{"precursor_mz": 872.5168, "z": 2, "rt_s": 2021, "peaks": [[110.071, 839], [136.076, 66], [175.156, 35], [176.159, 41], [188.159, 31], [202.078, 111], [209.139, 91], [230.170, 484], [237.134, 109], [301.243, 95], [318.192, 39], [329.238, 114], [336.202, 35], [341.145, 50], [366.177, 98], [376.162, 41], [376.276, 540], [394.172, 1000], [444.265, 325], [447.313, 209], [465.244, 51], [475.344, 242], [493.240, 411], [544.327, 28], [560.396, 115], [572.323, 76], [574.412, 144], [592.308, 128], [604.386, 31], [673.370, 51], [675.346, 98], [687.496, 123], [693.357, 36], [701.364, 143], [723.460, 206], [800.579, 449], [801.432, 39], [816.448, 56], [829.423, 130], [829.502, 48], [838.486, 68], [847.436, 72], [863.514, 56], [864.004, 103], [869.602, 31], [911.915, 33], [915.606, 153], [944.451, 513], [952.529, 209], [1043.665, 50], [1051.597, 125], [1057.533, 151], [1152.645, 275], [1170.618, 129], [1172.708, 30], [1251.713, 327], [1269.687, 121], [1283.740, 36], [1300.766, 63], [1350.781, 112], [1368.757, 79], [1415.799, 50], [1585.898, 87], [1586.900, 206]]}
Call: (tmt)-VDQEQN(deam)LLVVK(tmt)
Confidence: very high, 99%
Modified residues: a TMT 6/10/11-plex tag on the N-terminus, deamidation on N6 and a TMT 6/10/11-plex tag on K11 | Precursor error: +0.4 ppm | Explained intensity: 45% | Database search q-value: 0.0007
Peak labels:
* 376.276 = y1 +K(tmt)
* 475.344 = y2 +V
* 574.412 = y3 +V
* 687.496 = y4 +L
* 800.579 = y5 +L
* 915.606 = y6 +N(deam)
* 1043.665 = y7 +Q
* 1172.708 = y8 +E
* 1300.766 = y9 +Q
* 1415.799 = y10 +D
* 329.238 = b1 +(tmt)-V
* 444.265 = b2 +D
* 572.323 = b3 +Q
* 701.364 = b4 +E
* 829.423 = b5 +Q
* 944.451 = b6 +N(deam)
* 1057.533 = b7 +L
* 1170.618 = b8 +L
* 1269.687 = b9 +V
* 1368.757 = b10 +V
* 1283.740 = y9-NH3
* 301.243 = a1
* 544.327 = a3
* 673.370 = a4
* 801.432 = a5
* 863.514 = precursor-H2O^2
* 864.004 = precursor-NH3^2
* 230.170 = whole tag

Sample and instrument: The biological source of the sample is Chryseobacterium sp. P567. Protease used: trypsin. Spectra were recorded on Orbitrap Exploris 480 using HCD fragmentation.